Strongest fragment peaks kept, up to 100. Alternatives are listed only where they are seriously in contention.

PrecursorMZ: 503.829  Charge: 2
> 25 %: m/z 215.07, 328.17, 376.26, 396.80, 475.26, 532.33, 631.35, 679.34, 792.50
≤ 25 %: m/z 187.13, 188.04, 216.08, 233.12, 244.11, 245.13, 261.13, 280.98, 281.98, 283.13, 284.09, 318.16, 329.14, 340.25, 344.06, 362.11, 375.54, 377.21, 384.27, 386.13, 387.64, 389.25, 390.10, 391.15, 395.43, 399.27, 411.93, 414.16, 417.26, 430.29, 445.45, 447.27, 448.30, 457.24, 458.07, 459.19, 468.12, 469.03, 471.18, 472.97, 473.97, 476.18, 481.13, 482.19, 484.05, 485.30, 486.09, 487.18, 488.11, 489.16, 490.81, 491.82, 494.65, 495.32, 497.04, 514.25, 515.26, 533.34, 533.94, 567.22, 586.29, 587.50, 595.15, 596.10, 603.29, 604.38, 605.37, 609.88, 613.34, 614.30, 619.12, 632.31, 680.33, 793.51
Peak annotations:
187.13,a2
215.07,b2
328.17,b3
340.25,y4 2+
376.26,y1
377.21,y1 isotope
396.80,y5 2+
447.27,a4
475.26,b4 or y2
494.65,precursor-H2O 2+
514.25,b5-H2O or y3-H2O
532.33,y3 or b5
613.34,b6-H2O
614.30,b6-H2O isotope
631.35,b6
632.31,b6 isotope
679.34,y4
680.33,y4 isotope
792.50,y5
793.51,y5 isotope
Peptide: TILFGVK[TMT6plex] [probable]
Molecular formula: C46[13C]4H84N9[15N]O11
Calculated mass: 1005.6426 Da
Share of listed intensity explained: 79%
Source protein: Endoplasmic reticulum transmembrane helix translocase (ATP13A1, Q9HD20)
Protein positions: 429-435
Stretches of unproven order: T1-I2, F4-V6

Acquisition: organism=Homo sapiens. Experimental condition: strain: SH-SY5Y; material: cell lysate; extract: streptavidin enrichment of probe-labelled proteins. Proteins were digested with trypsin. The measurements used Orbitrap Fusion Lumos as the mass spectrometer and CID for fragmentation. MS2 resolution: low (0.5 m/z tolerance).